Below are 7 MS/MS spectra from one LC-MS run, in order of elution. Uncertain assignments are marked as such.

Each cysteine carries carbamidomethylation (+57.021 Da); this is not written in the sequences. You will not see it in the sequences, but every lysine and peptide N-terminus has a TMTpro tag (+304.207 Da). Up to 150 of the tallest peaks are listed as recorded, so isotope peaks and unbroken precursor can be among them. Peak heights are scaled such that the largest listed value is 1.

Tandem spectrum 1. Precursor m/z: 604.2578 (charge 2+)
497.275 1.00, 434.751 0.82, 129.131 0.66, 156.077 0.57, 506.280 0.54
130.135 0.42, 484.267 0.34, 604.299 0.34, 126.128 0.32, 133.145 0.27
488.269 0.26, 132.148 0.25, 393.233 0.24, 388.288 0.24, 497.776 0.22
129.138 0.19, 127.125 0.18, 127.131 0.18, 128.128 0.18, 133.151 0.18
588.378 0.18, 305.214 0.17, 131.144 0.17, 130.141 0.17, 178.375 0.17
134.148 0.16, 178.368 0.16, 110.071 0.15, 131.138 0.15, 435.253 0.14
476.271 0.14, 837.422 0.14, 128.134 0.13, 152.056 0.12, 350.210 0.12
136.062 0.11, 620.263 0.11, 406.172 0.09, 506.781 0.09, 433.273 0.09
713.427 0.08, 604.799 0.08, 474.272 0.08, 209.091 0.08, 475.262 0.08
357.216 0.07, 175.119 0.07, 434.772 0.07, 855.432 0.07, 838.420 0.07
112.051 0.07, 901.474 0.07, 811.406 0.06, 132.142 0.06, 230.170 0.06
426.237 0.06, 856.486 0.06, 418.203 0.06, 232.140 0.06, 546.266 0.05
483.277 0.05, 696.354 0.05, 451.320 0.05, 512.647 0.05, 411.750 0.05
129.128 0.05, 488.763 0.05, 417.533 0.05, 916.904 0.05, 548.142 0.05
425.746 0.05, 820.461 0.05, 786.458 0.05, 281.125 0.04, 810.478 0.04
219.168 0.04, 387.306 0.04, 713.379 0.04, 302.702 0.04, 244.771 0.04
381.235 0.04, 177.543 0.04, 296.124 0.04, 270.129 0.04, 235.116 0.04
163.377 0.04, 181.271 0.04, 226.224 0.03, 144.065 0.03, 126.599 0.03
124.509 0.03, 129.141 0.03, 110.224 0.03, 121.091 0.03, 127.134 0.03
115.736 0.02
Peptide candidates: no confident match

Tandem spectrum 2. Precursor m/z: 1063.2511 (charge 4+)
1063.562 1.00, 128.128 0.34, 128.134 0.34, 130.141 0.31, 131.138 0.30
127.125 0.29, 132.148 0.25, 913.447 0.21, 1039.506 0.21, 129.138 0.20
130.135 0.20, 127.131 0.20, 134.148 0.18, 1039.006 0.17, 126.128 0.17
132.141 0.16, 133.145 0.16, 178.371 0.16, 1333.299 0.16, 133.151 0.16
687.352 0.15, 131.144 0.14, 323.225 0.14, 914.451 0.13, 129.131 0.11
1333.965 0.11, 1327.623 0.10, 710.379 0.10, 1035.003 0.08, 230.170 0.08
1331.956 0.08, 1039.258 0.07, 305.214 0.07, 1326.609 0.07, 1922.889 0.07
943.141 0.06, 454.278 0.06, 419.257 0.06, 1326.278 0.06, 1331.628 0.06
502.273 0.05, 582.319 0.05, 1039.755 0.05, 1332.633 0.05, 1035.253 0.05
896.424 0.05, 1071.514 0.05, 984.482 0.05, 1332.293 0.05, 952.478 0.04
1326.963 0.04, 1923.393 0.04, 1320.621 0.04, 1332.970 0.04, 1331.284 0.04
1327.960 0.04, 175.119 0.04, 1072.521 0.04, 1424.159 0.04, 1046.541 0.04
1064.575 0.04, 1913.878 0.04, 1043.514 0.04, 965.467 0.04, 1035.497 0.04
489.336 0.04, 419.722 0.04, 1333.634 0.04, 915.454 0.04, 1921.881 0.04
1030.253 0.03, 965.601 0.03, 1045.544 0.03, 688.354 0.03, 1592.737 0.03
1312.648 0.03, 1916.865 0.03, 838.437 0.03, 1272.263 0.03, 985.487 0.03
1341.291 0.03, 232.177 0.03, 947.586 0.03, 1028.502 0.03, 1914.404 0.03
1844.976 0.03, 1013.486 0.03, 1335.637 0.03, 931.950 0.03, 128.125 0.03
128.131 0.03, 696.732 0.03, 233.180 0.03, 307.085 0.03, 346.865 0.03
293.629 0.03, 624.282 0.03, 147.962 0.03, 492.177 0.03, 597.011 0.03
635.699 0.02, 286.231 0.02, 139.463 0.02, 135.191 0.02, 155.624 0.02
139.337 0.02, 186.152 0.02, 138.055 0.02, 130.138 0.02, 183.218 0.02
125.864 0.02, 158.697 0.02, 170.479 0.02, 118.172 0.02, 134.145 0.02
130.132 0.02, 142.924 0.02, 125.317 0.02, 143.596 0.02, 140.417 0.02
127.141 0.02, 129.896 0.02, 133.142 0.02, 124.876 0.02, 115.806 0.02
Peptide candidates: no peptide assigned

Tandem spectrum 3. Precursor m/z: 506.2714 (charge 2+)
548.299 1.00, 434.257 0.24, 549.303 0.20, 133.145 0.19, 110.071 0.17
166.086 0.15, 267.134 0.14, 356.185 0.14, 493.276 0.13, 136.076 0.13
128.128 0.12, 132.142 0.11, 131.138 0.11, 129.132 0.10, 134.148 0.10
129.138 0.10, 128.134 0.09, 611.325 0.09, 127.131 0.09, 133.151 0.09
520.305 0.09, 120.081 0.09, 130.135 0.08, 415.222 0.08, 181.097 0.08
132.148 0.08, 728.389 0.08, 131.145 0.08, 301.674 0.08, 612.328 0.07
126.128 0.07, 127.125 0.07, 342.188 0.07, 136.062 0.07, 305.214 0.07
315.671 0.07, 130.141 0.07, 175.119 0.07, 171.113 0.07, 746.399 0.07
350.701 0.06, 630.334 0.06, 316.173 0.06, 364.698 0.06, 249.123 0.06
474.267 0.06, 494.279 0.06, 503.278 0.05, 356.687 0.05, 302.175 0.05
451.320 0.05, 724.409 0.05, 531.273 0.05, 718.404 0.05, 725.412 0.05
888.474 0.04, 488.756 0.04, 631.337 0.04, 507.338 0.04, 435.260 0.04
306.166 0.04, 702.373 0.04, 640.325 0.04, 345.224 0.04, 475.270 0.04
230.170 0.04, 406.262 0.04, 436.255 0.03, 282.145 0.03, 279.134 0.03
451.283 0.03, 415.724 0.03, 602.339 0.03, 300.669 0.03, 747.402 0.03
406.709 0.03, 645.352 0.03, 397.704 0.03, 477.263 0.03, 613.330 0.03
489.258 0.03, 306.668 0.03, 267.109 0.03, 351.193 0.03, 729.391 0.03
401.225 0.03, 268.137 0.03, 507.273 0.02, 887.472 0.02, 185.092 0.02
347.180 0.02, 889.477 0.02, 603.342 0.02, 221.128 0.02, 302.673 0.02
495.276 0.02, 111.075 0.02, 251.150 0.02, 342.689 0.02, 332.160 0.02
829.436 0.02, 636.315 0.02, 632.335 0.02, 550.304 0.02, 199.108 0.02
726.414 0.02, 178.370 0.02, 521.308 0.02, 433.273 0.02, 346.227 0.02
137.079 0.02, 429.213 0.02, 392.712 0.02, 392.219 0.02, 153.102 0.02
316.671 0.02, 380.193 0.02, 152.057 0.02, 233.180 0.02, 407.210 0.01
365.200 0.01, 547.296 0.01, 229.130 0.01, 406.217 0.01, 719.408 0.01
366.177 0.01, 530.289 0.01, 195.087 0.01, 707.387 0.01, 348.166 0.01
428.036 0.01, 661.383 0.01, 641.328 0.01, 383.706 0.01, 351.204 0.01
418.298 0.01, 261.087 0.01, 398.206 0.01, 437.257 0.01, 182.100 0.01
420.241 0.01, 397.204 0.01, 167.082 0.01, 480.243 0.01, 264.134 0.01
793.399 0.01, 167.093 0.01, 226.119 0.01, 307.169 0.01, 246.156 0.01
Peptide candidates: no reliable match

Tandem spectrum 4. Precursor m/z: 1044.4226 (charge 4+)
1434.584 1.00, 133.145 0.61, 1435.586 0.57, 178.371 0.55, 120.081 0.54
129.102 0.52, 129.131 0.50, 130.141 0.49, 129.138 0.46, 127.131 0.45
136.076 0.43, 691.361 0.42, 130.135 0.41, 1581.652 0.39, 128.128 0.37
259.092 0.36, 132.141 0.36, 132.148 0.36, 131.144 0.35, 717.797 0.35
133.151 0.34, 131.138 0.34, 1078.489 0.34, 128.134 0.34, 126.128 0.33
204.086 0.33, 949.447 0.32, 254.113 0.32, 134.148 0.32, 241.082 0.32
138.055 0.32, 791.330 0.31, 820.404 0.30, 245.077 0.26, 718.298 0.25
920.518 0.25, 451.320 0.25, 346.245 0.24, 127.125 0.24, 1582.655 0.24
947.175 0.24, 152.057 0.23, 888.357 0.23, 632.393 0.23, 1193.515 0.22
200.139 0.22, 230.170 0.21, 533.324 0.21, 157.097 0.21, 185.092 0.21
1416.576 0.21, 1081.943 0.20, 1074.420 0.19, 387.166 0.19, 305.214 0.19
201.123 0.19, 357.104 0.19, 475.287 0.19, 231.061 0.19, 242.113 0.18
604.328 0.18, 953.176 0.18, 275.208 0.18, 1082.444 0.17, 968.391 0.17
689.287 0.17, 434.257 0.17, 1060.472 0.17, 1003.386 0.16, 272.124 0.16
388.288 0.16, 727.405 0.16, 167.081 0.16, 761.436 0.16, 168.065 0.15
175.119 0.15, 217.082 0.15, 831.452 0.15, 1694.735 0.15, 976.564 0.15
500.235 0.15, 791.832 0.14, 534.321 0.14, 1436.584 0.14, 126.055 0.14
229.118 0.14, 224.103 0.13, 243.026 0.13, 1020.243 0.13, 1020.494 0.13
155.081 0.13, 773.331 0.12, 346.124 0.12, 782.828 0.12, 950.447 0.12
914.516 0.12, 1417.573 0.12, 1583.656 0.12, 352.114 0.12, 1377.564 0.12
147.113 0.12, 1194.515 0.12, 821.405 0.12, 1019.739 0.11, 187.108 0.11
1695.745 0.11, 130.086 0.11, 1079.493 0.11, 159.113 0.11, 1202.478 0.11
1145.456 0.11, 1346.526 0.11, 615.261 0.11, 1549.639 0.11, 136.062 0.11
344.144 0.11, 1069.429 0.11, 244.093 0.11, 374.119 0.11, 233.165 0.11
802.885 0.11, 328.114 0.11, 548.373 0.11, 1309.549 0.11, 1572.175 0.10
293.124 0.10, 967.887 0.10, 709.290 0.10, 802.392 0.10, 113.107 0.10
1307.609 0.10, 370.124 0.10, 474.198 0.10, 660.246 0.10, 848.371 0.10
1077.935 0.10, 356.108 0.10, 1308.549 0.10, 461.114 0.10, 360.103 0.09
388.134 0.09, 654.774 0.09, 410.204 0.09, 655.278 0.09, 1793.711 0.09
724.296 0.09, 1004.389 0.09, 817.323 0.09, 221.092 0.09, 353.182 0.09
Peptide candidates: not identified

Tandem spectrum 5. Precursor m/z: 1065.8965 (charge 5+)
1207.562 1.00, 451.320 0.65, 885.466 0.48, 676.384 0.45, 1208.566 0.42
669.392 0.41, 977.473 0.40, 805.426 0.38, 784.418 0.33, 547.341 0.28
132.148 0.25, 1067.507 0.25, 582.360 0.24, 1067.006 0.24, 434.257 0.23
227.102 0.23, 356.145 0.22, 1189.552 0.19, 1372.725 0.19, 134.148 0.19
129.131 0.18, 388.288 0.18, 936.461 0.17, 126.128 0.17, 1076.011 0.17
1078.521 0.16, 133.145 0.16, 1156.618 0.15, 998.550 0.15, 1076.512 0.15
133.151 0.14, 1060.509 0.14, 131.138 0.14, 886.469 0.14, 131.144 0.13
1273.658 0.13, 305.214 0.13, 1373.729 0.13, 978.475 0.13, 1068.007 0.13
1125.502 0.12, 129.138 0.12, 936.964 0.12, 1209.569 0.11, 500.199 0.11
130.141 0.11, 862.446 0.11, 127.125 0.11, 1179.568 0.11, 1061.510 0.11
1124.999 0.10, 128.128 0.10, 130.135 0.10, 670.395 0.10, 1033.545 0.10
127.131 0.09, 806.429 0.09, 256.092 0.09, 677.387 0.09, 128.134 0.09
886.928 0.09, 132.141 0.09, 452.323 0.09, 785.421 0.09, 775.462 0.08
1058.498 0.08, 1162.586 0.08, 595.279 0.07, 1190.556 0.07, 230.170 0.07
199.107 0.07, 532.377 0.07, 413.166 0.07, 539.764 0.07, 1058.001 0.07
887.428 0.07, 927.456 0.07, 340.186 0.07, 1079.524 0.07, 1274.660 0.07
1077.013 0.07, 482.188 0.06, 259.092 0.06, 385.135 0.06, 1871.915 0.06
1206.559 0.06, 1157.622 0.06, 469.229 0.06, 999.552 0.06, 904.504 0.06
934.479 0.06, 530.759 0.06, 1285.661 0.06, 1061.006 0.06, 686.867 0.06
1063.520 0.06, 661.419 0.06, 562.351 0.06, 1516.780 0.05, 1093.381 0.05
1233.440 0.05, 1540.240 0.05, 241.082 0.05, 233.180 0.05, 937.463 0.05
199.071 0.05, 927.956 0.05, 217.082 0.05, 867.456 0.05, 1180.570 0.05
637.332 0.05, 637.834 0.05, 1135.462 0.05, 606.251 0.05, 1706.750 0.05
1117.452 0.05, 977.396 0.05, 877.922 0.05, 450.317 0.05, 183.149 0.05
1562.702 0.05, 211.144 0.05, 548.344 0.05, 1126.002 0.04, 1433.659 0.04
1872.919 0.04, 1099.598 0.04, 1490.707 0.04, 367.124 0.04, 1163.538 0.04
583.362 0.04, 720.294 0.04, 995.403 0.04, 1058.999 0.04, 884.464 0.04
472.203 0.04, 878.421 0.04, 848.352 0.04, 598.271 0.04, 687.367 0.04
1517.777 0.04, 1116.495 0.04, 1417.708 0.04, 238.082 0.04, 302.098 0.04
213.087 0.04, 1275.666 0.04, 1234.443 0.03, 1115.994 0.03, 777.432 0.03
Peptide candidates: unknown

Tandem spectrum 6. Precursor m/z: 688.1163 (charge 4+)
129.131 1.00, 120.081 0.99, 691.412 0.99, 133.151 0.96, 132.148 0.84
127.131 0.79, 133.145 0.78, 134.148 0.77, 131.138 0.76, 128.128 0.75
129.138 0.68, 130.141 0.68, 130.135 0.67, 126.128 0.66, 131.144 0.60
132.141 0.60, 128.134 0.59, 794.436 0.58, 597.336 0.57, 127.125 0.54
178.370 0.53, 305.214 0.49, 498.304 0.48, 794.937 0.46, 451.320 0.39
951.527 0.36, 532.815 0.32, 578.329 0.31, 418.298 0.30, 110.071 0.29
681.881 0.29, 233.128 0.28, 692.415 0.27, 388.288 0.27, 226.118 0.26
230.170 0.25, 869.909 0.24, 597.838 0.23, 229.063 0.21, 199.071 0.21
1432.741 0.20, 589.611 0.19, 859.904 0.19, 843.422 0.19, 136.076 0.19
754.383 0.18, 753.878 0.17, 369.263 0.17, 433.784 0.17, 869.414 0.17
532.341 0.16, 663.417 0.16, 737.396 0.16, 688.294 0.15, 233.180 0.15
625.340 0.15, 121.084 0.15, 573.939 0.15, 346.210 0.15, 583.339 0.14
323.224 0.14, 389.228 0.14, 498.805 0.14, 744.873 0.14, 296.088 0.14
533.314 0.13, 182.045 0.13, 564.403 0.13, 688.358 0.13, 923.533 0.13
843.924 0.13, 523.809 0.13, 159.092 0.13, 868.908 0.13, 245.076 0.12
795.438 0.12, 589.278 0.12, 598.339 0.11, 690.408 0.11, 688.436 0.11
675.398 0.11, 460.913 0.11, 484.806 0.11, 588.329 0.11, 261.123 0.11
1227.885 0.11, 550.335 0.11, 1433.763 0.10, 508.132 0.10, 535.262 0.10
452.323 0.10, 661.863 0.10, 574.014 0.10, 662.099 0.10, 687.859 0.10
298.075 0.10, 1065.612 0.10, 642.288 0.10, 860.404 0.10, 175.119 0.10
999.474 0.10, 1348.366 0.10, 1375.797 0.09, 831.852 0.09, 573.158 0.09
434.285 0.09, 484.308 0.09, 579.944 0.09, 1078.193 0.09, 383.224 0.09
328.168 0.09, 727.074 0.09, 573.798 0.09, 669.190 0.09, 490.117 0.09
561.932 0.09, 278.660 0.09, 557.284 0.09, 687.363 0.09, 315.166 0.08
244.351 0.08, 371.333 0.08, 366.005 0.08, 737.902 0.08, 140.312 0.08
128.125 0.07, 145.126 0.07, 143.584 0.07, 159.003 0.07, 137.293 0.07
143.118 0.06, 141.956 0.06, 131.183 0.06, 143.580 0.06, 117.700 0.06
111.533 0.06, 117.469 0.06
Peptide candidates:
1. LCLPYIPQLTDEDRLS[+79.9663]K: favoured, 70%
2. LCLPYIPQLT[+79.9663]DEDRLSK: outside chance, 25%
Same sequence; the site is what is uncertain.
Source protein: Protein EFR3 homolog B (Efr3b, Q6ZQ18)
Peak identities (best match):
- y1 +K, 451.32
- y11++, 843.42
- b1 +L, 418.30
- b2 +C, 578.33
- b3 +L, 691.41
- b5 +PY, 951.53
- y6-H2O++, 557.28
- y8-H3PO4++, 625.34
- y9-H3PO4++, 681.88
- y11-H3PO4++, 794.44
- a2, 550.34
- a3, 663.42
- a5, 923.53
- imm(Y), 136.08
- tag ion, 305.21
- reporter, 126.13
- reporter, 127.13
- reporter, 127.13
- reporter, 128.13
- reporter, 128.13
- reporter, 128.13
- reporter, 129.13
- reporter, 129.14
- reporter, 130.14
- reporter, 130.14
- reporter, 131.14
- reporter, 131.14
- reporter, 132.14
- reporter, 132.15
- reporter, 133.15
- reporter, 133.15
- reporter, 134.15
- y1 13C, 452.32
- b3 13C, 692.42
- y11-H3PO4++ 13C, 794.94
- y11-H3PO4++ 13C2, 795.44
- y11++ 13C, 843.92

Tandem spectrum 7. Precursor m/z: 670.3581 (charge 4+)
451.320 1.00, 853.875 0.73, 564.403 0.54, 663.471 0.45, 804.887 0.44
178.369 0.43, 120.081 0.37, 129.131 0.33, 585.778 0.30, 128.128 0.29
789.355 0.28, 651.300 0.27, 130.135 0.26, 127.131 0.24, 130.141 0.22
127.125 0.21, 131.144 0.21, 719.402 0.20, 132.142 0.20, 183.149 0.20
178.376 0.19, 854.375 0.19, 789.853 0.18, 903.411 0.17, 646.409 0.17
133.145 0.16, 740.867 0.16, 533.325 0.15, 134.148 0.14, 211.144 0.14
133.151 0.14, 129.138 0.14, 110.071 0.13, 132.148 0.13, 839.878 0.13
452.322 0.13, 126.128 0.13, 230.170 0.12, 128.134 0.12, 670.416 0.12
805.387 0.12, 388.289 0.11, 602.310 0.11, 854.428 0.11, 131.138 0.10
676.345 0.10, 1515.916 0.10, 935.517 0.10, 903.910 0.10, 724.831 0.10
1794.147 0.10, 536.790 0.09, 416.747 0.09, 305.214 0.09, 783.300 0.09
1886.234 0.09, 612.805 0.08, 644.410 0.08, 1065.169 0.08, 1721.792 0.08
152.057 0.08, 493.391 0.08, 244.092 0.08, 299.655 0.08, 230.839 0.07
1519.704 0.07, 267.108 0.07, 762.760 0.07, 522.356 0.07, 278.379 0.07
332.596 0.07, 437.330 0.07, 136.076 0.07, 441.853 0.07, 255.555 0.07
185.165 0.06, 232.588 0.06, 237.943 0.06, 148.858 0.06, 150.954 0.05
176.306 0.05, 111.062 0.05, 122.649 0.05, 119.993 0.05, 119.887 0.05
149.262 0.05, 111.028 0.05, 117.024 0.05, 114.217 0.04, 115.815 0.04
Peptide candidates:
1. ASIT[+79.9663]FEHMFEEVPIVIK: uncertain, 55%
2. AS[+79.9663]ITFEHMFEEVPIVIK: uncertain, 40%
Same sequence; the site is what is uncertain.
Source protein: Eukaryotic translation initiation factor 3 subunit H (Eif3h, Q91WK2)
Peak identities (best match):
- y1 +K, 451.32
- y2 +I, 564.40
- y3 +V, 663.47
- b7++, 585.78
- b8++ +M, 651.30
- b9++ +F, 724.83
- b10++ +E, 789.36
- b11++ +E, 853.88
- b12++ +V, 903.41
- b6-H3PO4, 935.52
- b7-H3PO4++, 536.79
- b8-H3PO4++, 602.31
- b11-H3PO4++, 804.89
- b12-H3PO4++, 854.43
- internal PI-CO, 183.15
- internal PI, 211.14
- internal EH, 267.11
- imm(H), 110.07
- imm(F), 120.08
- tag ion, 305.21
- reporter, 126.13
- reporter, 127.13
- reporter, 127.13
- reporter, 128.13
- reporter, 128.13
- reporter, 129.13
- reporter, 129.14
- reporter, 130.14
- reporter, 130.14
- reporter, 131.14
- reporter, 131.14
- reporter, 132.14
- reporter, 132.15
- reporter, 133.15
- reporter, 133.15
- reporter, 134.15
- y1 13C, 452.32
- b10++ 13C, 789.85
- b11-H3PO4++ 13C, 805.39
- b11++ 13C, 854.38
- b12++ 13C, 903.91

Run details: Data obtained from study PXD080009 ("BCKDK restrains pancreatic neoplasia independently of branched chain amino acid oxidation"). The sample was obtained from Mus musculus. Sample details: material: pancreas tissue; extract: phosphopeptide enrichment (Fe-NTA). The digestion used trypsin. For these measurements the instrument was Orbitrap Fusion Lumos and fragmentation was done by HCD.